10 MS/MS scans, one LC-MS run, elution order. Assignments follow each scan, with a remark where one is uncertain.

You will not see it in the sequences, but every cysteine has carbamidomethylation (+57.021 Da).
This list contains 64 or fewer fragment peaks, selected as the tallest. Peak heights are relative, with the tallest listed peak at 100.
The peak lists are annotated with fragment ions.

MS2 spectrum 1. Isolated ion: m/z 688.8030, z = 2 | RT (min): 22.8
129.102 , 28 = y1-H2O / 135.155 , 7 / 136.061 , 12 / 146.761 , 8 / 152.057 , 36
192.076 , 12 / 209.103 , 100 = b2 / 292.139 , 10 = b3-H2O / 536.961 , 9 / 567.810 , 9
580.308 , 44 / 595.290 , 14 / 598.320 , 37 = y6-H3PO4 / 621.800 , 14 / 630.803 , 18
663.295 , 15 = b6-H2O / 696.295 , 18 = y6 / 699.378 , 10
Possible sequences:
1. AHTFSHPPS(+79.97)STK, probability 25%
2. AHTFSHPPSS(+79.97)TK, probability 20%
3. AHTFSHPPSST(+79.97)K, probability 15%
Precursor neutral mass: 1375.591 Da

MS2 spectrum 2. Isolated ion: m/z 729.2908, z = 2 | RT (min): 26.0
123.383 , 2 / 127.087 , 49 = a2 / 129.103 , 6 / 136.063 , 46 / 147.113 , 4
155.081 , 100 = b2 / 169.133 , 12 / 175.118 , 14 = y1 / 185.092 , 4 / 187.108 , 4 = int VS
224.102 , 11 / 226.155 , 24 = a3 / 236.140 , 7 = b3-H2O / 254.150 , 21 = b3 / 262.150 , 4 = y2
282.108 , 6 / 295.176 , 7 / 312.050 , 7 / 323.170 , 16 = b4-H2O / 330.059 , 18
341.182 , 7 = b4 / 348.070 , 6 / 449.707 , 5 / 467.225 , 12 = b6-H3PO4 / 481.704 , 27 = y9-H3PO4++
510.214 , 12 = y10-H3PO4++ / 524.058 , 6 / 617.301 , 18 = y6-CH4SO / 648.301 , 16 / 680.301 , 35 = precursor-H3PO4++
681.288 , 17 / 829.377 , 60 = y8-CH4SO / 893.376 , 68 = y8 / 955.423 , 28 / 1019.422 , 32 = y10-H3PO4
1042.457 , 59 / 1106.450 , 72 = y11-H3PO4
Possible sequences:
1. GPVSGS(+79.97)PDSM(+15.99)NASR, probability 99%
Molecular formula: C53H89N18O26PS
Source protein: Inhibitor of nuclear factor kappa-B kinase subunit beta (IKBKB, O14920)
Precursor neutral mass: 1456.567 Da

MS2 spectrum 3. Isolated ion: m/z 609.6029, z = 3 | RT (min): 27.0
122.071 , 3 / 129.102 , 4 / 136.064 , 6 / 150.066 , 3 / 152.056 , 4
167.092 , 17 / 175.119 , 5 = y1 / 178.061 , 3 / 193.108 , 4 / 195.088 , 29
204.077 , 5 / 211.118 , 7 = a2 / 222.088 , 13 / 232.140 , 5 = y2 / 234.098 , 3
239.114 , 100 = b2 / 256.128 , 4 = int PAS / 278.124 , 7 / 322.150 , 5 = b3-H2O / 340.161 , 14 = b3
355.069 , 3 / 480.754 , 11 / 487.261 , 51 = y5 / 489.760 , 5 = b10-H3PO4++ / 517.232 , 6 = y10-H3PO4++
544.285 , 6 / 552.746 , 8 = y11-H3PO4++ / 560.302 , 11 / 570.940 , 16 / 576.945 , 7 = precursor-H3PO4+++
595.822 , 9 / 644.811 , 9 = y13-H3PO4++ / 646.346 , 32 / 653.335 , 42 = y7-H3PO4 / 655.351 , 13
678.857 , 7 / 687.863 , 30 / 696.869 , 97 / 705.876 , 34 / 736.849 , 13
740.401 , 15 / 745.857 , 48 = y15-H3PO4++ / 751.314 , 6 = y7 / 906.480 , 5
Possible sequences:
1. THTTALAGRS(+79.97)PS(+79.97)PASGR, probability 99%
Molecular formula: C68H117N25O30P2
Source protein: Serine/arginine repetitive matrix protein 2 (SRRM2, Q9UQ35)
Precursor neutral mass: 1825.787 Da

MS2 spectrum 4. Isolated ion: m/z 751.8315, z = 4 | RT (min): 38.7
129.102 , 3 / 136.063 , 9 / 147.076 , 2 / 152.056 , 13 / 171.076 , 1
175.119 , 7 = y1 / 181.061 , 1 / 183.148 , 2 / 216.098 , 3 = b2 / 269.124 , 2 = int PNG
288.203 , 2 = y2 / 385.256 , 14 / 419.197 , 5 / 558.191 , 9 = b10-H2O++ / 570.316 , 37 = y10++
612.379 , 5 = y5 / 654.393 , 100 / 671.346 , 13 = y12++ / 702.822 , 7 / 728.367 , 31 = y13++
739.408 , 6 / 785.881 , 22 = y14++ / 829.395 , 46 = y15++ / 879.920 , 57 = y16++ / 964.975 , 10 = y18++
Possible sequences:
1. QSSEEHS(+79.97)PNGLTSDNSDGQGERPLNLR, probability 65%
2. QSS(+79.97)EEHSPNGLTSDNSDGQGERPLNLR, probability 20%
Source protein: NGFI-A-binding protein 1 (NAB1, Q13506)
Precursor neutral mass: 3003.297 Da

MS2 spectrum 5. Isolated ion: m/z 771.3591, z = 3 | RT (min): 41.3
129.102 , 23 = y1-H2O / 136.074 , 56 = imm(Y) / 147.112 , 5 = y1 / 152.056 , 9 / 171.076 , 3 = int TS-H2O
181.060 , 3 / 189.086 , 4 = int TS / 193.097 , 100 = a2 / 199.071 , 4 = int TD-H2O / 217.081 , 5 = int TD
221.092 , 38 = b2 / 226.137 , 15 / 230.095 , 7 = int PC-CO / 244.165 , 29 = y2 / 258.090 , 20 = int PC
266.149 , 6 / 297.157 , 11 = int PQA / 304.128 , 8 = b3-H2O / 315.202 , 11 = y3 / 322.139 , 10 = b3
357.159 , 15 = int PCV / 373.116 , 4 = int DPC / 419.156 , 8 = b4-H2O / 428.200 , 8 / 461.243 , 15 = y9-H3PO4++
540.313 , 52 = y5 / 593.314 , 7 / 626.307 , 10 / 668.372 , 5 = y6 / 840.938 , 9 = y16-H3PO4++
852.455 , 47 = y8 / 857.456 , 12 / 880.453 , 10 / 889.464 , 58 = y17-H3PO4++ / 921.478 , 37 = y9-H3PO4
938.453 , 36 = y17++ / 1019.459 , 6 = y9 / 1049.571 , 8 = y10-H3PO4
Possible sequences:
1. GYTDPCVATSLKS(+79.97)PSQPQAPK, probability 98%
Molecular formula: C96H155N26O36PS
Source protein: Hematopoietic SH2 domain-containing protein (HSH2D, Q96JZ2)
Precursor neutral mass: 2311.055 Da

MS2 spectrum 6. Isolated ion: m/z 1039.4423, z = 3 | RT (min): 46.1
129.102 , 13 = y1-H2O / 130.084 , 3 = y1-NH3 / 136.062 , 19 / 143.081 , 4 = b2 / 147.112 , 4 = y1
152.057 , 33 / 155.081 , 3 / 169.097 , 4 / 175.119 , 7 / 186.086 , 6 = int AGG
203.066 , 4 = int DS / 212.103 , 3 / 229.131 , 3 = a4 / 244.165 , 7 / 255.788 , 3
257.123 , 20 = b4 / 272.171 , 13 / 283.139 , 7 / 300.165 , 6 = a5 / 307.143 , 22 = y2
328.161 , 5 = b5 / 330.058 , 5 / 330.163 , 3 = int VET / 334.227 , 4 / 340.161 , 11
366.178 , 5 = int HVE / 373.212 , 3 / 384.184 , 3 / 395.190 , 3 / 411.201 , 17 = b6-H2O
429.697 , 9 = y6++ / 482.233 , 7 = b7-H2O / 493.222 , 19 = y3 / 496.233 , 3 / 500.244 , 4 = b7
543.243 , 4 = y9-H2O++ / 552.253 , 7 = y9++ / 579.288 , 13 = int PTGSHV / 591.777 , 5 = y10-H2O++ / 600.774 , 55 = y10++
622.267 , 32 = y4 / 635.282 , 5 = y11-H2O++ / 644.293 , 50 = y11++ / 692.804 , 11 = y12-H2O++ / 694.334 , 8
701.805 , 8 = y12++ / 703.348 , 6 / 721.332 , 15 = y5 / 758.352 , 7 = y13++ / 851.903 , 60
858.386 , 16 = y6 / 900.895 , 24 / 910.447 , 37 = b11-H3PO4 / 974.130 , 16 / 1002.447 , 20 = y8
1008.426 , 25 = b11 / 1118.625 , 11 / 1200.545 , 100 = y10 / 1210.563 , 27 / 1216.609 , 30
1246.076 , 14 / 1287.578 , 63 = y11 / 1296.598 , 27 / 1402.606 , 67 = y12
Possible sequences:
1. AAGGATAGS(+79.97)RQPS(+79.97)VETLDSPTGSHVEWCK, probability 60%
2. AAGGATAGS(+79.97)RQPSVET(+79.97)LDSPTGSHVEWCK, probability 20%
3. AAGGAT(+79.97)AGSRQPS(+79.97)VETLDSPTGSHVEWCK, probability 10%
Source protein: Phosphatidylinositol-3-phosphate phosphatase MTMR1 (MTMR1, Q13613)
Precursor neutral mass: 3115.305 Da

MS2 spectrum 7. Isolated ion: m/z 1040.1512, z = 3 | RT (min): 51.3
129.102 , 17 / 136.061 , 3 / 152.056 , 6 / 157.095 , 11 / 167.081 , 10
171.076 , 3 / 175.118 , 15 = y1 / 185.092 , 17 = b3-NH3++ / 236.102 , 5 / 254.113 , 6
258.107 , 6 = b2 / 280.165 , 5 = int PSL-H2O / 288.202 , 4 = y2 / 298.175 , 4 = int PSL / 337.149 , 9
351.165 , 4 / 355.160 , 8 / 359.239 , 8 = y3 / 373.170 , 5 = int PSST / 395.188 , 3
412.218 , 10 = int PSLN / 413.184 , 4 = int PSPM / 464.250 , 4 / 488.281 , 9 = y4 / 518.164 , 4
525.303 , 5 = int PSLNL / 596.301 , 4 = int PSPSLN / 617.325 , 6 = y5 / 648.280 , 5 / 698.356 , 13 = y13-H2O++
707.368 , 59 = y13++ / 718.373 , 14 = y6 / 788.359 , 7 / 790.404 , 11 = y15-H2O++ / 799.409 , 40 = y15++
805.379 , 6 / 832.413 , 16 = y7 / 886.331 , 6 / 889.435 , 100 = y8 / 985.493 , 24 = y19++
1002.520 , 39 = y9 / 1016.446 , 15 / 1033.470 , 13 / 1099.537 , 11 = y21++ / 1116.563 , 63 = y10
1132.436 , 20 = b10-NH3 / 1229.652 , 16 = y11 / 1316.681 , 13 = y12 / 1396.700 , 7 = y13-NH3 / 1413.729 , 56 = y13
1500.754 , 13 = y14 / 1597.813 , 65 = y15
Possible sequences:
1. QEKPSS(+79.97)PSPMPSSTPSPSLNLGNTEEAIR, probability 50%
2. QEKPSSPS(+79.97)PMPSSTPSPSLNLGNTEEAIR, probability 35%
3. QEKPS(+79.97)SPSPMPSSTPSPSLNLGNTEEAIR, probability 15%
Source protein: Caveolae-associated protein 2 (CAVIN2, O95810)
Precursor neutral mass: 3117.432 Da

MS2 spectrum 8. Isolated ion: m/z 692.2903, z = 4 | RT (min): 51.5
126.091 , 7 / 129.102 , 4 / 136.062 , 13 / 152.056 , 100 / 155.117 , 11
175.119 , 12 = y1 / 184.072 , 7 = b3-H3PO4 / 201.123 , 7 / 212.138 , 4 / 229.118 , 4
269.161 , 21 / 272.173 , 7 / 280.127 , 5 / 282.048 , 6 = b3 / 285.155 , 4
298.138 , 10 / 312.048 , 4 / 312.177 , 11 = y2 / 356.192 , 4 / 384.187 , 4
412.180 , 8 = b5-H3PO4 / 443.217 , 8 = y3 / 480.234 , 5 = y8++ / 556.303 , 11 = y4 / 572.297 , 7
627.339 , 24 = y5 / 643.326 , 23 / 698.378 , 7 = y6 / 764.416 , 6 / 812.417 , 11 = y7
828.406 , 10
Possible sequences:
1. GGS(+79.97)LDINDGHCGTGLGSEM(+15.99)NAALMHR, probability 80%
Precursor neutral mass: 2765.132 Da

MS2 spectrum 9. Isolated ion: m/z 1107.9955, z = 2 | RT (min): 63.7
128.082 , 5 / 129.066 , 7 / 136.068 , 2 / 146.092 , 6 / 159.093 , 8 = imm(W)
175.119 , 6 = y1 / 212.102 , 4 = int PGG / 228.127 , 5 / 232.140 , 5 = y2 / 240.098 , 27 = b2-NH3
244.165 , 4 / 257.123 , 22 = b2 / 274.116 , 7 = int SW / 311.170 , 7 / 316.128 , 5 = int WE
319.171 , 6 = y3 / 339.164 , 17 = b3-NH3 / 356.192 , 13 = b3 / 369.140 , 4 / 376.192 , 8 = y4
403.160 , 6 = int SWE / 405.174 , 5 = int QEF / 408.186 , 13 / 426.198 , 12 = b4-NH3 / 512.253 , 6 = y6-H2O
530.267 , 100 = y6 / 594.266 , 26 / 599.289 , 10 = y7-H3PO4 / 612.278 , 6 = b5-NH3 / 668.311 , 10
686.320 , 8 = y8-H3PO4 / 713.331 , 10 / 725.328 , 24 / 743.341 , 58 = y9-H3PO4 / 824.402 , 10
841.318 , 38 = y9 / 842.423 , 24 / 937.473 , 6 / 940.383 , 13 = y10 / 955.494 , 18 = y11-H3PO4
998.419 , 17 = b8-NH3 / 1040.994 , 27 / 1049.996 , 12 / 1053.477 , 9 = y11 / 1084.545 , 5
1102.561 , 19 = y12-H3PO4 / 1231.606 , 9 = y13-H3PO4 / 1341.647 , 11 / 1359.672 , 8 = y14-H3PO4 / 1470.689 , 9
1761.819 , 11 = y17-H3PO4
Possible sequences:
1. QQVSWEQEFLVGSS(+79.97)PGGSGR, probability 98%
Molecular formula: C92H140N27O35P
Source protein: Spindlin interactor and repressor of chromatin-binding protein (SPINDOC, Q9BUA3)
Precursor neutral mass: 2213.976 Da

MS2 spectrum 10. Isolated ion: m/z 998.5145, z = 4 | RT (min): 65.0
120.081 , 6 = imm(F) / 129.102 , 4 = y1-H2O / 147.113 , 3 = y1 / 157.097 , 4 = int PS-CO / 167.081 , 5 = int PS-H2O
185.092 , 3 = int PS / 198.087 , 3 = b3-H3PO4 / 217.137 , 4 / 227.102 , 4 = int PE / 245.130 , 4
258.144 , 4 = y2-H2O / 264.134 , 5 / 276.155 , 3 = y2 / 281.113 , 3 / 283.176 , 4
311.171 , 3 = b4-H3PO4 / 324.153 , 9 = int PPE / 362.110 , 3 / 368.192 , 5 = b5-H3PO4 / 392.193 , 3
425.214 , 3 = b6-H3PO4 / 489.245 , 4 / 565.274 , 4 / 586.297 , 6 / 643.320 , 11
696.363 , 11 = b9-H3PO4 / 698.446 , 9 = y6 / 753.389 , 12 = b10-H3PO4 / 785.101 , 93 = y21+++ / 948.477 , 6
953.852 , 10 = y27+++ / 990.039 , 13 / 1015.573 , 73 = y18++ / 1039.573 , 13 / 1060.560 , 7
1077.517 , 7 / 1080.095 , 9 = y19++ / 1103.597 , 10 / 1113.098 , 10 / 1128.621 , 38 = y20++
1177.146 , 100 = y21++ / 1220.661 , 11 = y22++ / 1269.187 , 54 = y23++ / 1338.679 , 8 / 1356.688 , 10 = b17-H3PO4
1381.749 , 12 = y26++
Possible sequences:
1. GGT(+79.97)LGGGTLGPPSPPGAPSPPEPGGEIELVFRPHPLLVEK, probability 45%
2. GGTLGGGTLGPPS(+79.97)PPGAPSPPEPGGEIELVFRPHPLLVEK, probability 30%
3. GGTLGGGT(+79.97)LGPPSPPGAPSPPEPGGEIELVFRPHPLLVEK, probability 10%
Source protein: E3 ubiquitin-protein ligase RING1 (RING1, Q06587)
Precursor neutral mass: 3990.029 Da

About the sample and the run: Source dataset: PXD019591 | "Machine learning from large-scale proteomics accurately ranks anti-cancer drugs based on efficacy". The sample was obtained from Homo sapiens. Sample details: material: cancer cell line. The peptides come from proteins digested with trypsin. Instrument = Q Exactive Plus.